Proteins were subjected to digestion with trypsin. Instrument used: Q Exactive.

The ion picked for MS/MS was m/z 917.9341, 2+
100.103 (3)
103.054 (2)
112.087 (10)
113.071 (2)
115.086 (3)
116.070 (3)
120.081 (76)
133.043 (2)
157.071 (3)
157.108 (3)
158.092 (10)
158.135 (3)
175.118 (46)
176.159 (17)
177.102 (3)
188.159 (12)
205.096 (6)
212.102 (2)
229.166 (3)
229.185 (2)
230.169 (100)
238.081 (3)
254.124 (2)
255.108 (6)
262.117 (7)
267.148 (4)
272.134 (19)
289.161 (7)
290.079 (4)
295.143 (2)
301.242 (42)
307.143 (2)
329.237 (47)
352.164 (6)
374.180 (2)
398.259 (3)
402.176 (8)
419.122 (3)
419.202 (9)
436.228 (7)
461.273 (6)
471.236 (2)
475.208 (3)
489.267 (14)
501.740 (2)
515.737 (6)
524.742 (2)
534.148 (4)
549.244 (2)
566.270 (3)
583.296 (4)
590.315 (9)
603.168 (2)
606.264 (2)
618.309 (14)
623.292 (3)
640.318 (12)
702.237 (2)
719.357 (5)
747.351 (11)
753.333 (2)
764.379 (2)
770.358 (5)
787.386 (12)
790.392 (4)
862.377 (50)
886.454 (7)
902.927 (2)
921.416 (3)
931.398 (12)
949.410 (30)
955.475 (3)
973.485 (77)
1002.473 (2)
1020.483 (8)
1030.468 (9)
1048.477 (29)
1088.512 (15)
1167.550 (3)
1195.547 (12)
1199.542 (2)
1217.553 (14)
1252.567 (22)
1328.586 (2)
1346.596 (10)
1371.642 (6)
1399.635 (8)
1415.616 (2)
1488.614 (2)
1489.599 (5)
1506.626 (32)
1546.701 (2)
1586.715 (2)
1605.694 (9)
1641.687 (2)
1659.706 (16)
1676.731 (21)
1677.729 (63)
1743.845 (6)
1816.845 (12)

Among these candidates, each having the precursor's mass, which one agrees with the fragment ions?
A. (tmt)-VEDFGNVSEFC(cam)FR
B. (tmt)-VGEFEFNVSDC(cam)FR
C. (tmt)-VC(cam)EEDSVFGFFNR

C
Matched b and y ions by option: 3 for A, 3 for B and 23 for C.

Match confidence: 99%
Fragment matches: {"175.118": "y1 +R", "289.161": "y2 +N", "436.228": "y3 +F", "583.296": "y4 +F", "640.318": "y5 +G", "787.386": "y6 +F", "886.454": "y7 +V", "973.485": "y8 +S", "1088.512": "y9 +D", "1217.553": "y10 +E", "1346.596": "y11 +E", "1506.626": "y12 +C(cam)", "329.237": "b1 +(tmt)-V", "489.267": "b2 +C(cam)", "618.309": "b3 +E", "747.351": "b4 +E", "862.377": "b5 +D", "949.410": "b6 +S", "1048.477": "b7 +V", "1195.547": "b8 +F", "1252.567": "b9 +G", "1399.635": "b10 +F", "1546.701": "b11 +F", "157.108": "y1-H2O", "158.092": "y1-NH3", "272.134": "y2-NH3", "419.202": "y3-NH3", "566.270": "y4-NH3", "623.292": "y5-NH3", "770.358": "y6-NH3", "955.475": "y8-H2O", "1199.542": "y10-H2O", "1328.586": "y11-H2O", "1488.614": "y12-H2O", "1489.599": "y12-NH3", "931.398": "b6-H2O", "1030.468": "b7-H2O", "301.242": "a1", "461.273": "a2", "590.315": "a3", "719.357": "a4", "921.416": "a6", "1020.483": "a7", "1167.550": "a8", "1371.642": "a10", "177.102": "int(FG-CO)", "205.096": "int(FG)", "262.117": "int(FN)", "267.148": "int(FF-CO)", "290.079": "int(C(cam)E)", "295.143": "int(FF)", "352.164": "int(FGF)", "419.122": "int(C(cam)EE)", "534.148": "int(C(cam)EED)", "112.087": "Imm-R-NH3", "120.081": "Imm-F", "133.043": "Imm-C(cam)", "230.169": "cleaved tag"}